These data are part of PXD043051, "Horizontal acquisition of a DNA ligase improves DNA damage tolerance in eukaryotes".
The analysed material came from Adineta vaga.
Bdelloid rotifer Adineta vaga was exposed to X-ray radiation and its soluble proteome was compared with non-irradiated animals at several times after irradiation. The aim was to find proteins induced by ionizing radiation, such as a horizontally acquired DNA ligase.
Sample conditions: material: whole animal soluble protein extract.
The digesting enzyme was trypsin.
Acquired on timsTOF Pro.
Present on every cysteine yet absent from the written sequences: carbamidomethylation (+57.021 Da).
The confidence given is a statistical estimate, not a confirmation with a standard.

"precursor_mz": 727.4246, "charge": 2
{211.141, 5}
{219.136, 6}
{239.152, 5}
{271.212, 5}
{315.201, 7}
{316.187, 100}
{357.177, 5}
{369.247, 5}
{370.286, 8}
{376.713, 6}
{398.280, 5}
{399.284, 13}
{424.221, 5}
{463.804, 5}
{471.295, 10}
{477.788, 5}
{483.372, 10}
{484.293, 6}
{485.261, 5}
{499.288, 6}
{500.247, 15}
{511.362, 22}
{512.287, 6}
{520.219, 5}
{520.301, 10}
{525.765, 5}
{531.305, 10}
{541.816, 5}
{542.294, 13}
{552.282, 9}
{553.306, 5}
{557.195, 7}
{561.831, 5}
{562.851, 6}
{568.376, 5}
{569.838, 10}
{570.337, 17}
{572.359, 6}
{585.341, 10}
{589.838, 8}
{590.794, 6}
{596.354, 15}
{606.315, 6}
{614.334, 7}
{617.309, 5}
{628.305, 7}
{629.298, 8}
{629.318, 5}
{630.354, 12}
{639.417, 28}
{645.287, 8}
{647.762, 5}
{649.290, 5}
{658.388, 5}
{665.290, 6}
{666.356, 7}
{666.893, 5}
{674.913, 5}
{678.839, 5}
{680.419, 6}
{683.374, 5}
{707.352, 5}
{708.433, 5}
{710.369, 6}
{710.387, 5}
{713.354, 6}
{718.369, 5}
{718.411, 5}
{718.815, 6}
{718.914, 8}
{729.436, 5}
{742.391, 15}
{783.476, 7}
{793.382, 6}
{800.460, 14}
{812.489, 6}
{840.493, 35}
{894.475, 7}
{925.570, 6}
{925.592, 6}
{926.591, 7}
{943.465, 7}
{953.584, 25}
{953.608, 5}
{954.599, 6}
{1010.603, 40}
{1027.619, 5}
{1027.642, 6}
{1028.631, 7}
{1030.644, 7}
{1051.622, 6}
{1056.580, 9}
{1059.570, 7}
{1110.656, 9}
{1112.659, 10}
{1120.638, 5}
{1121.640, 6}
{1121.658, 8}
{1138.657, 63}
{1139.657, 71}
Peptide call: KVAVLGASGGIGQPLS - almost certain, 99%
Molecular formula: C64H112N18O20 | Mass error: +3.2 ppm | Bond coverage: 11 of 15 | Measured neutral mass: 1452.835 Da | Termini: one end was not made by the enzyme | Stretches of unproven order: K1-V4, S8-G9
Ions assigned: 211.141 = b2-NH3, 219.136 = y2, 271.212 = a3, 316.187 = y3, 398.280 = b4, 511.362 = b5, 568.376 = b6, 569.838 = b13^2, 639.417 = b7, 674.913 = b15^2, 708.433 = b8-H2O, 710.387 = y8-H2O, 718.411 = prec-H2O^2, 718.914 = prec-NH3^2, 783.476 = b9, 840.493 = b10, 925.592 = a11, 953.584 = b11, 1010.603 = b12, 1056.580 = y12, 1120.638 = b13-H2O, 1121.640 = b13-NH3, 1138.657 = b13, 1139.657 = b13 13C